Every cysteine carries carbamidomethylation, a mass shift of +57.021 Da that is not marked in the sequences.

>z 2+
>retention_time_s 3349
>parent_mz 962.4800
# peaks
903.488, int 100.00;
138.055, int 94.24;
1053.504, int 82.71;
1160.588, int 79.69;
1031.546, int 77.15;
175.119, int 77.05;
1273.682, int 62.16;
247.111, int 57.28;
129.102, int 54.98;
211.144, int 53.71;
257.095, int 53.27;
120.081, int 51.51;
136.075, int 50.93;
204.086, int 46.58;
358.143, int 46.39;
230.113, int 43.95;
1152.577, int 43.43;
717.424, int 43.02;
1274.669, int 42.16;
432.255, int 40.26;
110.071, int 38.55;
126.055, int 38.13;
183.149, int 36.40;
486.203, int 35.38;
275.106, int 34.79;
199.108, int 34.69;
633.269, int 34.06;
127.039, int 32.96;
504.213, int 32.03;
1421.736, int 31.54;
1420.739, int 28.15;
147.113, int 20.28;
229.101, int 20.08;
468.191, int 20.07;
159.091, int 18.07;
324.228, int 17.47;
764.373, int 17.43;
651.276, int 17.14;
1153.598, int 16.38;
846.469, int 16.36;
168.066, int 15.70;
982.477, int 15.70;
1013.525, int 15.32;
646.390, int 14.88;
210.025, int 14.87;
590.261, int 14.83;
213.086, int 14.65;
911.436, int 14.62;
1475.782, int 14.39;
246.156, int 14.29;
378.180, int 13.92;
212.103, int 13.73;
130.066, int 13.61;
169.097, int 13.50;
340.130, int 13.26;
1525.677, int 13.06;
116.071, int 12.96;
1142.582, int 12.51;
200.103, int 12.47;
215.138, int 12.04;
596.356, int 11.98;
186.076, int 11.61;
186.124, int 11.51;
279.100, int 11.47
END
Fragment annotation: y_9 (903.49) | y_11 (1160.59) | y_10 (1031.55) | y_1 (175.12) | y_12 (1273.68) | a_2 (247.11) | b_2-18 (257.10) | imm F (120.08) | b_3-18 (358.14) | int TQ (230.11) | y_7 (717.42) | y_4 (432.26) | b_4-18 (486.20) | b_2 (275.11) | b_5-18 (633.27) | b_4 (504.21) | y_13 isotope (1421.74) | y_13 (1420.74) | b_6 (764.37) | b_5 (651.28) | y_8 (846.47) | y_10-18 (1013.53) | y_6 (646.39) | y_2 (246.16) | int TQ-18 (212.10) | a_1 (116.07) | y_11-18 (1142.58) | int TL (215.14)
Best match: [+42.0106]-TMTQFLEQGEATLSVAR
Estimated confidence: firm, 99%
Not ruled out: none close
Modifications: acetylation on the N-terminus
Formula: C82H134N22O29S
Calculated mass: 1922.9408 Da
Share of listed intensity explained: 52%
Measured neutral mass: 1922.945 Da
Order not shown by the fragments: T1-M2, T3-Q4, T12-L13, S14-V15

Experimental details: The sample was taken from Homo sapiens. The sample: material: ejaculated spermatozoa. Peptides were generated by digestion with trypsin. Fragmentation type: HCD.